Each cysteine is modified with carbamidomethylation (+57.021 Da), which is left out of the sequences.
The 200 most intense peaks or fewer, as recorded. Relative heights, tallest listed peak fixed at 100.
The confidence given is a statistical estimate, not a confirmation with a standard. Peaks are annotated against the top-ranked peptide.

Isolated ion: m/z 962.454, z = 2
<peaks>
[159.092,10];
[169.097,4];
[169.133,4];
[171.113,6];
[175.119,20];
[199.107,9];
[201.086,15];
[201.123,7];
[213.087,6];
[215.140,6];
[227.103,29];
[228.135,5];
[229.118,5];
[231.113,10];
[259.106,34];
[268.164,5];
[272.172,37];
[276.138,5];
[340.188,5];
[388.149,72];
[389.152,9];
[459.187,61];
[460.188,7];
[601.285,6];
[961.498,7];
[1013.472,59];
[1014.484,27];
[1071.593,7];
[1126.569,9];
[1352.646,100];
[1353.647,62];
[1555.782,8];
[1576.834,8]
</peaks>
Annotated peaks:
- y11, 1352.646
- b3, 388.149
- y11 isotope, 1353.647
- b4, 459.187
- y8, 1013.472
- y2, 272.172
- b2, 259.106
- internal PE, 227.103
- y8 isotope, 1014.484
- y1, 175.119
- internal EA, 201.086
- a2, 231.113
- imm(W), 159.092
- internal PE-CO, 199.107
- b3 isotope, 389.152
- b4 isotope, 460.188
- y5, 601.285
- internal LPE, 340.188
Interpretation: (pyro)-QFEALPELPWEEAEPR
Confidence: 0.90
Mods: cyclisation to pyroglutamate on the N-terminus
Chemical formula: C89H126N20O28
Bonds covered: 8 of 15
Protein match: Glycosyl transferase family 2 (SPO1016, Q5LUN7)
Protein's organism: Ruegeria pomeroyi
Observed mass: 1922.893 Da
Stretches of unproven order: Q1-F2, P6-L8, P9-E11, E12-E14

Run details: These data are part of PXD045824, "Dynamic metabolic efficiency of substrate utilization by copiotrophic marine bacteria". Species listed for the study: Alteromonas macleodii and Ruegeria pomeroyi DSS-3. Recorded for this sample: strain: DSS-3; material: cells; medium: acetate. Protein digestion was performed with trypsin. MS/MS acquired on Orbitrap Fusion.